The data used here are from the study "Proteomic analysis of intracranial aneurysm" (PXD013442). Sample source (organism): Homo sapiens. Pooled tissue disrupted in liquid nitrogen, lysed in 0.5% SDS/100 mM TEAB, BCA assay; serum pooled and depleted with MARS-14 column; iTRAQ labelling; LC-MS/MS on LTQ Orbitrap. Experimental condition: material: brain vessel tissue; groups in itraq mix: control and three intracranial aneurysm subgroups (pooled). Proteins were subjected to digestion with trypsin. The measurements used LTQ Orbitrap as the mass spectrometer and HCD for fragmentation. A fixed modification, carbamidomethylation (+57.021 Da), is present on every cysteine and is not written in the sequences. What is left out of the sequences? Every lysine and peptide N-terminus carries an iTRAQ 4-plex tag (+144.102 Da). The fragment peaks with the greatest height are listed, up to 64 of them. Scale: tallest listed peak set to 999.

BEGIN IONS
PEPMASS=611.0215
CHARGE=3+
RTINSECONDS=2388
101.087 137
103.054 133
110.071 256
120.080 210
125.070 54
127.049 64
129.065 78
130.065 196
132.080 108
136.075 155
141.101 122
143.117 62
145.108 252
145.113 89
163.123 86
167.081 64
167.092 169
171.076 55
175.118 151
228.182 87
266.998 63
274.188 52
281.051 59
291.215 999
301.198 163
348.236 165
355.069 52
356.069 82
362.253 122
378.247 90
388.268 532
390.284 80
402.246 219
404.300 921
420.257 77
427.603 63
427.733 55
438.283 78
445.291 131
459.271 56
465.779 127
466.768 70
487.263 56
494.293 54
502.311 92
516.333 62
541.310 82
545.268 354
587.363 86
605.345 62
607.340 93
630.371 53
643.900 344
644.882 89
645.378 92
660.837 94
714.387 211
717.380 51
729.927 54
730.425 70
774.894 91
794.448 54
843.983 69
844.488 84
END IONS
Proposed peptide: VEGDLKGPEVDIK, possible; else VEGDLKGPEVDLK, possible
The I/L forms fit the peaks equally well.
Observed mass: 1830.043 Da
Ions assigned (best match): 291.215 y1 | 404.300 y2 | 545.268 b4 | 643.900 y9^2 | 402.246 a3 | 714.387 b11^2 | 465.779 b6^2 | 607.340 b9^2 | 587.363 y8^2 | 844.488 y6 | 730.425 y11^2 13C | 605.345 p-NH3^3 | 494.293 b7^2 | 729.927 y11^2 | 794.448 y12^2 | 274.188 y1-NH3